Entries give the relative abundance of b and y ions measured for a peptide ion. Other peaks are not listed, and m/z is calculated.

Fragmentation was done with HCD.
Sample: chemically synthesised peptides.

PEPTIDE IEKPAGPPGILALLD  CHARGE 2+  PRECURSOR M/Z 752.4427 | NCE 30
    134.045 232 = y1
    243.134 1975 = b2
    247.129 9999 = y2
    360.213 1476 = y3
    371.229 942 = b3
    424.237 627 = b9++
    431.250 687 = y4
    480.779 3000 = b10++
    537.321 4577 = b11++
    539.319 934 = b5
    544.334 387 = y5
    572.840 7157 = b12++
    596.340 1365 = b6
    629.382 2990 = b13++
    685.924 474 = b14++
    693.393 568 = b7
    695.901 80 = y14++
    790.446 270 = b8
    811.492 388 = y8
    847.467 1348 = b9
    908.545 1064 = y9
    960.551 3364 = b10
    965.567 417 = y10
    1073.635 2361 = b11
    1133.656 1343 = y12
    1144.672 6874 = b12
    1257.757 5112 = b13
    1261.751 533 = y13
    1390.794 113 = y14

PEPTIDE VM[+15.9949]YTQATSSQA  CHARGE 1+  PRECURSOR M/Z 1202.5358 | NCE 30
    218.114 1067 = y2
    247.111 9999 = b2
    305.146 1086 = y3
    392.178 519 = y4
    410.174 5087 = b3
    511.222 3991 = b4
    564.262 1750 = y6
    639.281 3479 = b5
    692.321 3083 = y7
    710.318 5966 = b6
    793.369 3886 = y8
    811.365 1168 = b7
    898.398 690 = b8

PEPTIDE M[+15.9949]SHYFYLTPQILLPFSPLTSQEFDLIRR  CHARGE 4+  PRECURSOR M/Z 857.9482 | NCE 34
    175.119 964 = y1
    279.198 95 = y4++
    331.220 50 = y2
    372.134 329 = b3
    444.304 45 = y3
    479.710 82 = b7++
    492.272 63 = y12+++
    530.234 326 = b8++
    535.197 543 = b4
    557.388 1158 = y4
    578.760 159 = b9++
    602.656 184 = y15+++
    632.836 89 = y10++
    642.790 458 = b10++
    682.265 686 = b5
    689.378 62 = y11++
    699.332 489 = b11++
    737.904 1206 = y12++
    755.874 86 = b12++
    781.420 901 = y13++
    819.484 160 = y6
    845.329 870 = b6
    854.954 526 = y14++
    903.481 9999 = y15++
    958.413 1059 = b7
    960.023 1858 = y16++
    1016.565 1479 = y17++
    1059.460 2287 = b8
    1073.107 655 = y18++
    1137.136 140 = y19++
    1163.617 94 = y9
    1185.663 278 = y20++
    1264.664 101 = y10
    1284.572 710 = b10
    1397.656 118 = b11
    1474.801 128 = y12

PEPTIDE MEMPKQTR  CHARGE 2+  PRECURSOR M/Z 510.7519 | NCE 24
    175.119 391 = y1
    261.090 7704 = b2
    266.664 227 = y4++
    276.167 168 = y2
    315.190 1578 = y5++
    380.710 8393 = y6++
    392.131 1573 = b3
    404.225 567 = y3
    445.232 1465 = y7++
    532.320 392 = y4
    629.373 9999 = y5
    745.337 92 = b6
    760.413 3271 = y6
    846.385 114 = b7
    889.456 1154 = y7

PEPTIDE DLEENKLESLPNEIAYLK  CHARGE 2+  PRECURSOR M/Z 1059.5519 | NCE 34
    147.113 3567 = y1
    229.118 5405 = b2
    260.197 4824 = y2
    358.161 4394 = b3
    423.260 5146 = y3
    487.203 2165 = b4
    494.297 6952 = y4
    529.754 177 = b9++
    586.296 169 = b10++
    601.246 1305 = b5
    607.381 2253 = y5
    691.844 217 = b12++
    729.341 999 = b6
    736.424 666 = y6
    756.365 2447 = b13++
    759.432 840 = y13++
    816.454 470 = y14++
    842.425 3718 = b7
    848.425 185 = b15++
    850.467 549 = y7
    880.975 228 = y15++
    945.496 313 = y16++
    947.520 9999 = y8
    971.468 2389 = b8
    1002.038 196 = y17++
    1058.500 927 = b9
    1060.604 1528 = y9
    1147.636 3098 = y10
    1171.584 2885 = b10
    1276.678 2763 = y11
    1382.680 211 = b12
    1389.762 2048 = y12
    1511.722 184 = b13
    1517.857 175 = y13

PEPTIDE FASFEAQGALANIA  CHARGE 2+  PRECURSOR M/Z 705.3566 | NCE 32
    203.139 9198 = y2
    219.113 7885 = b2
    582.256 4372 = b5
    653.293 4665 = b6
    838.373 4585 = b8
    909.410 9999 = b9
    1022.494 5776 = b10

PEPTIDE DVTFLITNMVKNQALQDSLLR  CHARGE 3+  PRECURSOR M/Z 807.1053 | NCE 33
    175.119 4238 = y1
    215.103 5761 = b2
    288.203 2140 = y2
    316.150 6108 = b3
    463.219 4221 = b4
    488.319 5039 = y4
    576.303 5786 = b5
    603.346 5590 = y5
    643.365 4099 = y11++
    692.899 2744 = y12++
    731.405 7743 = y6
    758.419 1540 = y13++
    788.414 1534 = b14++
    790.435 1144 = b7
    815.441 2766 = y14++
    844.489 9438 = y7
    865.965 9999 = y15++
    915.526 6811 = y8
    922.507 7997 = y16++
    979.049 4907 = y17++
    1043.584 3881 = y9
    1052.583 3271 = y18++
    1103.107 4650 = y19++
    1157.627 5302 = y10
    1285.722 3886 = y11
    1384.791 1365 = y12

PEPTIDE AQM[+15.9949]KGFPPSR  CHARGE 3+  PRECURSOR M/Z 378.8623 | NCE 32
    175.119 4179 = y1
    180.106 163 = y3++
    200.103 1470 = b2
    228.632 3371 = y4++
    262.151 595 = y2
    347.138 159 = b3
    359.204 9999 = y3
    456.257 8451 = y4
    468.242 2030 = y8++
    475.233 188 = b4
    532.255 768 = b5
    603.325 565 = y5
    660.346 1922 = y6
    679.323 736 = b6
    788.441 163 = y7

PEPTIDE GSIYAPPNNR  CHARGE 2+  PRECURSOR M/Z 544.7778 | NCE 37
    145.061 157 = b2
    175.119 445 = y1
    258.145 718 = b3
    289.162 170 = y2
    299.159 2104 = y5++
    403.205 209 = y3
    421.208 127 = b4
    492.245 22 = b5
    500.258 1682 = y4
    597.310 9999 = y5
    668.347 3847 = y6
    831.411 2876 = y7
    944.495 65 = y8

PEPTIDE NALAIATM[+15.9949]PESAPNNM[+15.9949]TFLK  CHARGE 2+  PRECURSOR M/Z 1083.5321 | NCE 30
    186.087 1889 = b2
    299.171 6498 = b3
    370.208 9999 = b4
    407.265 482 = y3
    483.293 2076 = b5
    554.330 991 = b6
    655.377 983 = b7
    682.829 434 = y12++
    769.391 446 = y6
    802.413 337 = b8
    980.487 6157 = y8
    1051.524 2461 = y9
    1138.556 1262 = y10
    1267.599 270 = y11
    1364.651 7758 = y12
    1511.687 769 = y13
    1612.734 1006 = y14
    1683.772 335 = y15